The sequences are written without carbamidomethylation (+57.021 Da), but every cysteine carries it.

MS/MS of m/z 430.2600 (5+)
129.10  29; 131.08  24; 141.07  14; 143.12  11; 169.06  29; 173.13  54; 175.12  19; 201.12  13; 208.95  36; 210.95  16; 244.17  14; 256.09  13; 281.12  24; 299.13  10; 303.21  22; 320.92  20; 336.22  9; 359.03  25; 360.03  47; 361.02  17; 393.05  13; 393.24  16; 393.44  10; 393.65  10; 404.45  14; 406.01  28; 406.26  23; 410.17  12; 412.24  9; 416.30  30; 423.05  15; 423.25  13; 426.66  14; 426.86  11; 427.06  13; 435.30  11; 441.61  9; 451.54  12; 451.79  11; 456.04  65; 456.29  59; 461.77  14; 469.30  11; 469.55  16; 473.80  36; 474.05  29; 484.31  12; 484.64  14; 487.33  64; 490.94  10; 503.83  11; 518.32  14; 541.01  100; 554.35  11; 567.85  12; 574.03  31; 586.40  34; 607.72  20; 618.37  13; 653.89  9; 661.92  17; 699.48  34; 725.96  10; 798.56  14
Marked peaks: 175.12 = y1 +R; 303.21 = y2 +K; 416.30 = y3 +L; 487.33 = y4 +A; 244.17 = y4^2; 586.40 = y5 +V; 699.48 = y6 +L; 798.56 = y7 +V; 435.30 = y8^2 +A; 503.83 = y9^2 +H; 336.22 = y9^3; 554.35 = y10^2 +T; 661.92 = y12^2 +SK; 441.61 = y12^3; 725.96 = y13^2 +K; 484.31 = y13^3; 541.01 = y15^3 +GL; 574.03 = y16^3 +V; 607.72 = y17^3 +T; 169.06 = b2 +[Gln->pyro-Glu]-QG; 256.09 = b3 +S; 410.17 = b5-H2O; 141.07 = a2; 426.66 = precursor-H2O^5; 426.86 = precursor-NH3^5; 173.13 = int. TV-CO; 201.12 = int. TV; 427.06 = precursor-NH3^5 isotope; 484.64 = y13^3 isotope
Peptide: [Gln->pyro-Glu]-QGSATVGLKSKTHAVLVALKR (very high)
Modifications: cyclisation to pyroglutamate on the N-terminus
Calculated mass: 2146.2586 Da
Mass error: +2.3 ppm
Share of listed intensity explained: 48%
Backbone bonds with an ion: 17 of 20
Source protein: Proteasome subunit alpha type-1 (PSMA1, P25786)
Species: Homo sapiens
Observed mass: 2146.264 Da

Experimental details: Derived from Homo sapiens. Protease used: trypsin. Fragmentation was done with HCD.